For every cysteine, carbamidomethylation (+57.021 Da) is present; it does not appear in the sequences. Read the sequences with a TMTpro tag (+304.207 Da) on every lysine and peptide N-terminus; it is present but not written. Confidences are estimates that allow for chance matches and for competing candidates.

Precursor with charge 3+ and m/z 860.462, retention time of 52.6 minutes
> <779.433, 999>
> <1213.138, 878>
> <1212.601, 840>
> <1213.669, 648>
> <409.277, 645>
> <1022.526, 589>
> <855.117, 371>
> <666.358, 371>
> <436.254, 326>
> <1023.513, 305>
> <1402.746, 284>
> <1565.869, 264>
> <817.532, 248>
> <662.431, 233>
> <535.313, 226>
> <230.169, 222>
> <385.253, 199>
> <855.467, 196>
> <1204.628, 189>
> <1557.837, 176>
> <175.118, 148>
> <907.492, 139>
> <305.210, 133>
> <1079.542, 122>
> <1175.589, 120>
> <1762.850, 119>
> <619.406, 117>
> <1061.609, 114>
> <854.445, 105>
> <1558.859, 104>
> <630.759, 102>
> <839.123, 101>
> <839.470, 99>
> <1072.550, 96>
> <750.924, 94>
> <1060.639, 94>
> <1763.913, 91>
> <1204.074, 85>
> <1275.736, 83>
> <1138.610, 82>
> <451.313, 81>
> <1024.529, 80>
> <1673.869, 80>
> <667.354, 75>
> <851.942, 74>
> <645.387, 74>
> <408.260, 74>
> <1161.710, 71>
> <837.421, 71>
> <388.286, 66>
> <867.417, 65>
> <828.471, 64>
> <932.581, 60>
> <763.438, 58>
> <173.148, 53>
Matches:
  MVMIQDGPQNTGADKPLR (prob. 99%)
Modifications: only the fixed ones | Monoisotopic mass: 2578.3857 Da | Backbone bonds with an ion: 14 of 17 | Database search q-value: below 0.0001 | Measured neutral mass: 2578.364 Da
Ion assignments: b4 = 779.433, y4++ = 409.277, b6 = 1022.526, b3 = 666.358, b1 = 436.254, b2 = 535.313, y3 = 385.253, y12 = 1557.837, y1 = 175.118, b5 = 907.492, whole tag = 305.210, b7 = 1079.542, b14 = 1762.850, precursor-H2O+++ = 854.445, y17++ = 1072.550, y11++ = 750.924, y7 = 1060.639, y9 = 1275.736, internal-DKP = 645.387, a1 = 408.260, y8 = 1161.710, y5 = 932.581

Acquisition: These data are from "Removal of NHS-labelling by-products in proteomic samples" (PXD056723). Organisms in this study: Homo sapiens and Bos taurus. Sample conditions: strain: Expi293; material: cell line tryptic peptides; treatment: Tris quench. Digestion of the proteins employed trypsin. Instrument and fragmentation method: Orbitrap Ascend, HCD.